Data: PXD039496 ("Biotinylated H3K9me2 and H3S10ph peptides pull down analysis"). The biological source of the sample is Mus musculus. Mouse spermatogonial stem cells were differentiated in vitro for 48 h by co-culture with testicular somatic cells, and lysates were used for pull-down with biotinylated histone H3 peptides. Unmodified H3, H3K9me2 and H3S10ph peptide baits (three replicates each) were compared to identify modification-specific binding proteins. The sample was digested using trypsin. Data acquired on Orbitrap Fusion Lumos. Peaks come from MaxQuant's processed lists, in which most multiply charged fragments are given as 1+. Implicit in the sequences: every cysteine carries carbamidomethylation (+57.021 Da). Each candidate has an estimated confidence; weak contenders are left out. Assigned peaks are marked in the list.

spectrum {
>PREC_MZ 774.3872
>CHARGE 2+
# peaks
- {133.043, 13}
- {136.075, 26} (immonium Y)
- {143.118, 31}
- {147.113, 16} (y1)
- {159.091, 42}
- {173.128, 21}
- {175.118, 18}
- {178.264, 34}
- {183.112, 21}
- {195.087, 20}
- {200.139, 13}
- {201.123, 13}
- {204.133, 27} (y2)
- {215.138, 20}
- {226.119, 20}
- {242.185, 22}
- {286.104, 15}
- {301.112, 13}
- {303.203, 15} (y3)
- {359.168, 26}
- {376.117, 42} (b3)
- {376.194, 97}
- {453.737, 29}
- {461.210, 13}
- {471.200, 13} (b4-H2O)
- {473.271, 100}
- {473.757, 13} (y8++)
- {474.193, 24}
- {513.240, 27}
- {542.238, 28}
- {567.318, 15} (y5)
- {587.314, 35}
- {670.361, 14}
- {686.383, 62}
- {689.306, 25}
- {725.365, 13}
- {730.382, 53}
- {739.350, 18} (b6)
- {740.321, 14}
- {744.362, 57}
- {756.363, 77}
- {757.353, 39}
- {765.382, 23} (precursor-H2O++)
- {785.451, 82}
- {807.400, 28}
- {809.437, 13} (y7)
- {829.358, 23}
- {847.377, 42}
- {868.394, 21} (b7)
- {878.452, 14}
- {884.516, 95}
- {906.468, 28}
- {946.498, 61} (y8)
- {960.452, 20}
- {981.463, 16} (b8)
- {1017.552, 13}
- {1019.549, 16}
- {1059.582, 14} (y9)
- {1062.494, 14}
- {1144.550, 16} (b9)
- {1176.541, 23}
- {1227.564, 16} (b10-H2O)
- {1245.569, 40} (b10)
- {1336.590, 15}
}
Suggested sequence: MEDLIHEIYTVGK
Confidence in the match: 0.90
Modifications: none
Formula: C69H110N16O22S
Explained intensity: 22%
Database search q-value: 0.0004
Source protein: Large ribosomal subunit protein uL30 (Rpl7, P14148)
Location: 209-221